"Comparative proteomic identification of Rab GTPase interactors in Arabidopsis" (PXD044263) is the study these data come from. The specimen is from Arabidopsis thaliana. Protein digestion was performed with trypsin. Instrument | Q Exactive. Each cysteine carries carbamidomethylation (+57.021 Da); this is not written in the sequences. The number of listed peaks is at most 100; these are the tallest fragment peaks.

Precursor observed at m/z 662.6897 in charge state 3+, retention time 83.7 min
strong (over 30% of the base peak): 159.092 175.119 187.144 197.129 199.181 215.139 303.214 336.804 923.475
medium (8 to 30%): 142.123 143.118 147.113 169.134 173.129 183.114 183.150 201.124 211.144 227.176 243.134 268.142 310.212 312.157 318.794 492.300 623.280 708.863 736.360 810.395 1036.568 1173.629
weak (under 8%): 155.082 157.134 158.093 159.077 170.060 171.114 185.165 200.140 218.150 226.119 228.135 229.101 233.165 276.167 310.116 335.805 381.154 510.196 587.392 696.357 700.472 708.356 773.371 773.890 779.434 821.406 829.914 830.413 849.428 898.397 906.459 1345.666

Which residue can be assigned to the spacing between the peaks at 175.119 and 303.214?
Gap 128.095: lysine (K), residue mass 128.095.

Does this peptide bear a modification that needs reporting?
Negative.

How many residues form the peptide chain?
Length: 17 residues.

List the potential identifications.
ITLLEAGDHILNMFDKR
Certainty: 0.99

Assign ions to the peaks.
y1+ 175.119; y2+ 303.214; y5+ 696.357; y6+ 810.395; y7+ 923.475; y8+ 1036.568; y9+ 1173.629; y11+ 1345.666; y12++ 708.863; y13++ 773.371; y14++ 829.914; b2+ 215.139; b16++ 906.459; y1-NH3+ 158.093; y14-NH3++ 821.406; b2-H2O+ 197.129; b3-H2O+ 310.212; a2+ 187.144; internal-LL-CO 199.181; internal-LN-CO 200.140; internal-LL 227.176; internal-LN 228.135; internal-LE 243.134; internal-GDH 310.116; internal-AGDH 381.154; y14++ isotope 830.413

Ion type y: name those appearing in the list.
y1, y2, y5, y6, y7, y8, y9, y11, y12, y13 and y14.

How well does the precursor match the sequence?
Theoretical m/z = 662.6874, thus error = +3.4 ppm.